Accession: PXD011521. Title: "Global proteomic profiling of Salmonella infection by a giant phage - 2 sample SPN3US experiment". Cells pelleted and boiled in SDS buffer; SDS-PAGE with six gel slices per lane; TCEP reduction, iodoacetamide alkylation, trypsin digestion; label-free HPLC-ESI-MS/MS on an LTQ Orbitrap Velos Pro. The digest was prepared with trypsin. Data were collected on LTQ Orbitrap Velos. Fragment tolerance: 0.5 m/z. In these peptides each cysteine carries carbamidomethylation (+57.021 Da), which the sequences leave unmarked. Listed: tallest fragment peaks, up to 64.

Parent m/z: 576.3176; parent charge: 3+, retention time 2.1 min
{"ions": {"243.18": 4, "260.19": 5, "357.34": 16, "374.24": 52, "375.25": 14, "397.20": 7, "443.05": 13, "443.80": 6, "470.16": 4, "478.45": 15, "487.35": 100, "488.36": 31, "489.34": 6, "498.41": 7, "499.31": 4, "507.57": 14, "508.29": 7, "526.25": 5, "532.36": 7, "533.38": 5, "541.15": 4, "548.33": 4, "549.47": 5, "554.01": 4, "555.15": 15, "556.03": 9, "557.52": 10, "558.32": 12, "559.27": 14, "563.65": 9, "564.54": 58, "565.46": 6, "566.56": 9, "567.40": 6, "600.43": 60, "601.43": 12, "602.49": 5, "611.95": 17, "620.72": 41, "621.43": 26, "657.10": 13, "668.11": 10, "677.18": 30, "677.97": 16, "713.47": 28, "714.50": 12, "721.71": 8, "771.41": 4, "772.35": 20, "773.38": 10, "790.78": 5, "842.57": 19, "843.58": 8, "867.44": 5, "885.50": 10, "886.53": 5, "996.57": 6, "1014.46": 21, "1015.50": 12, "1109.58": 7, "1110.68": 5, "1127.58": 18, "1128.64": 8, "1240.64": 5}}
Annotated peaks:
- y2-NH3, 243.18
- y2, 260.19
- y3, 374.24
- y3 M+1, 375.25
- b4-H2O, 397.20
- b8^2, 443.05
- y8^2, 478.45
- y4, 487.35
- y4 M+1, 488.36
- b9^2, 507.57
- b5-H2O, 526.25
- b10^2, 564.54
- y5, 600.43
- y5 M+1, 601.43
- b11-H2O^2, 611.95
- b11^2, 620.72
- y11^2, 657.10
- b12^2, 677.18
- y6, 713.47
- y6 M+1, 714.50
- y12^2, 721.71
- b7, 772.35
- b7 M+1, 773.38
- y7, 842.57
- y7 M+1, 843.58
- b8-H2O, 867.44
- b8, 885.50
- b8 M+1, 886.53
- b9, 1014.46
- b9 M+1, 1015.50
- b10-H2O, 1109.58
- b10-H2O M+1, 1110.68
- b10, 1127.58
- b10 M+1, 1128.64
- b11, 1240.64
Peptide matches:
1. EGVQ(+0.98)EDILEILLNLK (fairly confident)
Modifications: deamidation on Q4 | Precursor mass error: -5.2 ppm | Matched intensity: 74% | Bond coverage: 9 of 14 | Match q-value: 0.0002 | Neutral mass: 1725.931 Da | Order not fixed by the main ion series: E1-V3, E5-I7, L14-K15